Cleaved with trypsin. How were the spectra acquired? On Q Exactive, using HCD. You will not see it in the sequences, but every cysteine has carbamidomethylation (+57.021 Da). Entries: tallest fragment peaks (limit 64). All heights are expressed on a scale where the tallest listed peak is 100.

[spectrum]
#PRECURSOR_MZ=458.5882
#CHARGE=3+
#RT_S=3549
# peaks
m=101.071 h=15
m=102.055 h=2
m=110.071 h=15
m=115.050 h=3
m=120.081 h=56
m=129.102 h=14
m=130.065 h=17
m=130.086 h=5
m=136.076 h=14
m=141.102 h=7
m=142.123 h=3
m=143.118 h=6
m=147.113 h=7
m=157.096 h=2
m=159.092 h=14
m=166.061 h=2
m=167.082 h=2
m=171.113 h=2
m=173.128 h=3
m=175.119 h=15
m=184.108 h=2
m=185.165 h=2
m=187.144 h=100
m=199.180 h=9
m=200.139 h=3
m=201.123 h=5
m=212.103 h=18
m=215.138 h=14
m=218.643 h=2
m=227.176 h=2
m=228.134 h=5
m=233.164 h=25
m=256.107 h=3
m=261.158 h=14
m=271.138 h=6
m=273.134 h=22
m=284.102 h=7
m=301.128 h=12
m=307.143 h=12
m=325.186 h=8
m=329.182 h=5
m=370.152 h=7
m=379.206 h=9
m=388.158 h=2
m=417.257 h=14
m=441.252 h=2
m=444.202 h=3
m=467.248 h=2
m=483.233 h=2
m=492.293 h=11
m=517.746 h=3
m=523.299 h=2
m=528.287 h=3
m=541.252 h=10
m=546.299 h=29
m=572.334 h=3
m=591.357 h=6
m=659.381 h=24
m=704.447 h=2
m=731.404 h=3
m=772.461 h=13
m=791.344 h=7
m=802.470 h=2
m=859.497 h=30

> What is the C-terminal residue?
R, arginine.

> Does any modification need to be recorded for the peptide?
Yes. Present: a diglycine remnant of ubiquitin on K9.

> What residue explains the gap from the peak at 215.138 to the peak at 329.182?
For a gap of 114.044, the match is asparagine (N), with residue mass 114.043.

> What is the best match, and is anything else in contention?
TINWSLLEK(gg)R, very strong, 99%

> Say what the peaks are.
imm(E) (102.055) | imm(W) (159.092) | y1 (175.119) | a2 (187.144) | b2 (215.138) | b3 (329.182) | y2 (417.257) | y7++ (523.299) | y3-H2O (528.287) | y3 (546.299) | y4 (659.381) | y5 (772.461) | y6 (859.497)

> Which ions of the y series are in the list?
y1, y2, y3, y4, y5, y6 and y7.

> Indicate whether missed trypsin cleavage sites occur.
None were missed.

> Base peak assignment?
Assignment for m/z 187.144: a2, i.e. the first 2 residues (TI), charge 1+, minus CO.